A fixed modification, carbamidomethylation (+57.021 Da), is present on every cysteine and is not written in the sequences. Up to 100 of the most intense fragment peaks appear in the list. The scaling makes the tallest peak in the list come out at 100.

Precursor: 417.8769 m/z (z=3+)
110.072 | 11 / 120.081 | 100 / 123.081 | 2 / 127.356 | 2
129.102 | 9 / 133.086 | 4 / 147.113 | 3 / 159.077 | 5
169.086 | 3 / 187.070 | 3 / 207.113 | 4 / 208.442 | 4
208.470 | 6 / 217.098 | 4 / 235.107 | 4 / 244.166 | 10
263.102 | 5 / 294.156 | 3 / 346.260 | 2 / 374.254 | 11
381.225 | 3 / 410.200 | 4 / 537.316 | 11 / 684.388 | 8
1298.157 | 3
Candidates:
1. FDASFFGVHPK (prob. 99%)
Formula: C61H82N14O15; Mass error: +0.4 ppm; Cleavages seen: 6 of 10; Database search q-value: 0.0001; Precursor neutral mass: 1250.609 Da
Peak assignments:
147.11: y1
244.17: y2
381.23: y3
537.32: y5
684.39: y6
263.10: b2
129.10: y1-H2O
235.11: a2
159.08: internal AS
187.07: internal DA
294.16: internal GVH
110.07: imm(H)
120.08: imm(F)

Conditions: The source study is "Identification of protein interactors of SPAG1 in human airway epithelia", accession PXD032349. The sample under study is from Homo sapiens. The peptides come from proteins digested with trypsin. Instrument used: Q Exactive HF. Fragmentation used: HCD.